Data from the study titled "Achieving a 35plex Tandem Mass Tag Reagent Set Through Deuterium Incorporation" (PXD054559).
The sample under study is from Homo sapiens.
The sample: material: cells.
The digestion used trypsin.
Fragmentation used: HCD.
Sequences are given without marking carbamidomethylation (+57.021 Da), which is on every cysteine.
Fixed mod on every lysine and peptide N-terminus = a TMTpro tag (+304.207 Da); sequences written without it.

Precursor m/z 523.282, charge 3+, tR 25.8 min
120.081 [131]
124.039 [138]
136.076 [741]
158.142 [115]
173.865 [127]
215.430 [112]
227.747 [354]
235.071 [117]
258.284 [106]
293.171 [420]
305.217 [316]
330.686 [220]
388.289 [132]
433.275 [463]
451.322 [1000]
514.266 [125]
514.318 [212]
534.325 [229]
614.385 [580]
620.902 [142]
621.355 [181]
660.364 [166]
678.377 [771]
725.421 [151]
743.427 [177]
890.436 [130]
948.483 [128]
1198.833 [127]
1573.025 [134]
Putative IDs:
1. QTSGM(ox)EYK	0.99
Modified residues: oxidation on M5; Formula: C55[13C]14H112N12[15N]4O22S; Monoisotopic mass: 1566.8209 Da; Explained intensity: 62%; Bond coverage: 7 of 7; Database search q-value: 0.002; From protein: Calnexin (CANX, P27824); Location: 508-515
Assignments: Imm-Y (136.076), cleaved tag (305.217), b1 (433.275), y1 (451.322), b2 (534.325), y2 (614.385), b3 (621.355), b4-H2O (660.364), b4 (678.377), y3-H2O (725.421), y3 (743.427)